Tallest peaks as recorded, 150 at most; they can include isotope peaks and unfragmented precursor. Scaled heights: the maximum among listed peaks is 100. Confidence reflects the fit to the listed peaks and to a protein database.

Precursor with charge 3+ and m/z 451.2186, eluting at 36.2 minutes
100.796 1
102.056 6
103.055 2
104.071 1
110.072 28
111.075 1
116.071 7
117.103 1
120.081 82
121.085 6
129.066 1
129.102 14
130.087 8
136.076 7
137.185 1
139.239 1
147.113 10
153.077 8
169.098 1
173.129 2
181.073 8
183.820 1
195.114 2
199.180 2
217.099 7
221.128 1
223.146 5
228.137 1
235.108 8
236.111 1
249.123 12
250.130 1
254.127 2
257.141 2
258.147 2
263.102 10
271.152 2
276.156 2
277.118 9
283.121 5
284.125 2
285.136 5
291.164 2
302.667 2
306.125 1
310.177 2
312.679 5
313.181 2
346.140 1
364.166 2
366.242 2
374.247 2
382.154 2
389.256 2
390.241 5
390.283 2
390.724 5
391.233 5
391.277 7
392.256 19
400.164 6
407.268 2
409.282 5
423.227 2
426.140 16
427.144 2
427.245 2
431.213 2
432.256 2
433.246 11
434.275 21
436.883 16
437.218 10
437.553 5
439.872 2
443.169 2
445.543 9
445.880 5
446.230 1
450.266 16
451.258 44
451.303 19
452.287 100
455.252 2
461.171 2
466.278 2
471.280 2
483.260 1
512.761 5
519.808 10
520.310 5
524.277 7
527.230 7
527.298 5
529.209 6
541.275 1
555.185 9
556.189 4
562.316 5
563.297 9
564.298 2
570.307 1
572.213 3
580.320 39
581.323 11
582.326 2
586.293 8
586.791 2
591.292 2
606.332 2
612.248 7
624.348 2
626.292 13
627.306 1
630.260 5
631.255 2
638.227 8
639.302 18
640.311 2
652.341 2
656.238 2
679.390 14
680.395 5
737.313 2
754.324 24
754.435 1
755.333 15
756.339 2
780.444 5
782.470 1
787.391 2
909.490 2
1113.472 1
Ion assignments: 147.113 (y_1 +K), 310.177 (y_2 +Y), 466.278 (y_3 +R), 580.320 (y_4 +N), 679.390 (y_5 +V), 780.444 (y_6 +T), 390.724 (y_6++), 909.490 (y_7 +E), 455.252 (y_7++), 512.761 (y_8++ +D), 586.293 (y_9++ +F), 181.073 (b_1 +[Carbamyl]-H), 443.169 (b_3 +FD), 572.213 (b_4 +E), 129.102 (y_1-H2O), 130.087 (y_1-NH3), 562.316 (y_4-H2O), 563.297 (y_4-NH3), 446.230 (y_7-H2O++), 754.324 (b_6-H2O), 153.077 (a_1), 445.543 (prec-NH3+++), 235.108 (int(FD-CO)), 263.102 (int(FD)), 271.152 (int(NR)), 102.056 (imm E), 110.072 (imm H), 120.081 (imm F), 136.076 (imm Y), 111.075 (imm H isotope), 121.085 (imm F isotope), 236.111 (int(FD-CO) isotope), 445.880 (prec-NH3+++ isotope), 564.298 (y_4-NH3 isotope), 581.323 (y_4 isotope), 582.326 (y_4 2nd isotope), 586.791 (y_9++ isotope), 680.395 (y_5 isotope), 755.333 (b_6-H2O isotope), 756.339 (b_6-H2O 2nd isotope)
Candidate peptides:
#1 [Carbamyl]-HFDETVNRYK (firm)
Mods: carbamylation on the N-terminus | Elemental formula: C59H86N18O19 | Mass error: +1.7 ppm | Matched intensity: 40% | Bond coverage: 9 of 9 | Protein: Dolichyl-diphosphooligosaccharide--protein glycosyltransferase subunit 1 (RPN1, P04843) | Protein positions: 495-504 | Precursor neutral mass: 1350.634 Da | Stretches of unproven order: none

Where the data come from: The material is from Homo sapiens. The sample: strain: U2OS; extract: His10-SUMO-2 conjugate purification (denaturing). Peptides were generated by digestion with trypsin. Precursor fragmentation: HCD.